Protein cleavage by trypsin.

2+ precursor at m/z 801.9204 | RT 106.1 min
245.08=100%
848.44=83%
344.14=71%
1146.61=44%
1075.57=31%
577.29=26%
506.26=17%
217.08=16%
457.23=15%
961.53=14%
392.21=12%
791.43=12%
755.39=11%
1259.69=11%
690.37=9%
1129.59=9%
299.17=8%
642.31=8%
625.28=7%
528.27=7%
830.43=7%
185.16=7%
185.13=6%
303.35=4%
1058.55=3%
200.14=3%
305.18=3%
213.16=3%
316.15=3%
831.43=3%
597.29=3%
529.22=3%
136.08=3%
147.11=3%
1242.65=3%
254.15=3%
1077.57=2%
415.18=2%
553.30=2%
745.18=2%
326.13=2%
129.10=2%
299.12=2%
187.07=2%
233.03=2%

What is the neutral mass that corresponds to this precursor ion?
Subtract 1.00728 from the m/z and multiply the result by 2: 1601.826 Da.

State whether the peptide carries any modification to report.
None.

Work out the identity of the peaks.
y1 (147.11) | y3 (305.18) | y4 (392.21) | y5 (506.26) | y6 (577.29) | y7 (690.37) | y8 (791.43) | y9 (848.44) | y10 (961.53) | y11 (1075.57) | y12 (1146.61) | y13 (1259.69) | b2 (245.08) | b3 (344.14) | b4 (457.23) | b5 (528.27) | b6 (642.31) | b7 (755.39) | y1-H2O (129.10) | y9-H2O (830.43) | y9-NH3 (831.43) | y11-NH3 (1058.55) | y12-NH3 (1129.59) | b3-H2O (326.13) | b6-NH3 (625.28) | a2 (217.08) | a3 (316.15) | int. IA (185.13) | int. VI-CO (185.16) | int. VI (213.16) | int. IAN (299.17)

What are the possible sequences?
DEVIANIGTIANSGTK, 99%

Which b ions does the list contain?
b2, b3, b4, b5, b6 and b7.